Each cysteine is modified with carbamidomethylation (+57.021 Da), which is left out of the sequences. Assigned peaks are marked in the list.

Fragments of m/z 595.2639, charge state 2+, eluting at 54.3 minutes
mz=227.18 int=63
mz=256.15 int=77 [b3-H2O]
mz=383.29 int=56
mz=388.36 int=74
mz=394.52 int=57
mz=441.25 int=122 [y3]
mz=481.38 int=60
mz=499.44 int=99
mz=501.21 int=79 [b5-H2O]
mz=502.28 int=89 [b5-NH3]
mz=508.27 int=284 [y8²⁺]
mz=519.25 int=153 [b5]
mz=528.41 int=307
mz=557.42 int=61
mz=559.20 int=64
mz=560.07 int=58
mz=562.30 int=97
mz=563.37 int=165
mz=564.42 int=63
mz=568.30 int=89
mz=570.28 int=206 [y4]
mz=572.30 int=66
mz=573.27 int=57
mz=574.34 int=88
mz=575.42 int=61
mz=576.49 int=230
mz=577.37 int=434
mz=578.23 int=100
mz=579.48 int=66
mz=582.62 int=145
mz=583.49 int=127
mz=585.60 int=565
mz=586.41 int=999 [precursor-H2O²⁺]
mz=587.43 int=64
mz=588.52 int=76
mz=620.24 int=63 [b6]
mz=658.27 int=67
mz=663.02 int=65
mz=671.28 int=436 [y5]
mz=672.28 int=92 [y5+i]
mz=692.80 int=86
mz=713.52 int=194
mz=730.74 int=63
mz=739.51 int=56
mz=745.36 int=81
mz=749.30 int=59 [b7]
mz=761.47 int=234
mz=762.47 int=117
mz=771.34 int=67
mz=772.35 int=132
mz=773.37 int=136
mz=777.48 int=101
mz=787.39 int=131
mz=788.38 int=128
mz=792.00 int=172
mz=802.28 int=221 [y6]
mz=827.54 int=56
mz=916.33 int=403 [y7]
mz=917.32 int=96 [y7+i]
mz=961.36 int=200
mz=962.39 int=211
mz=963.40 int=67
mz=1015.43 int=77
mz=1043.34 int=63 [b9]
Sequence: SSVNMTEFM[Oxidation]K - 99%
Modifications: oxidation on M9
Chemical formula: C49H80N12O18S2
Monoisotopic mass: 1188.5155 Da
Intensity explained: 37%
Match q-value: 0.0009
Order taken from the database: F8-M9

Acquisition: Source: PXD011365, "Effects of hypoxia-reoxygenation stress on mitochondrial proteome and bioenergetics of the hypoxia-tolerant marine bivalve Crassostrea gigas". Taxonomy: Magallana gigas. The peptides result from digestion with trypsin. The technique used to fragment the peptides was CID. Fragment masses are of low resolution, good to about 0.5 m/z.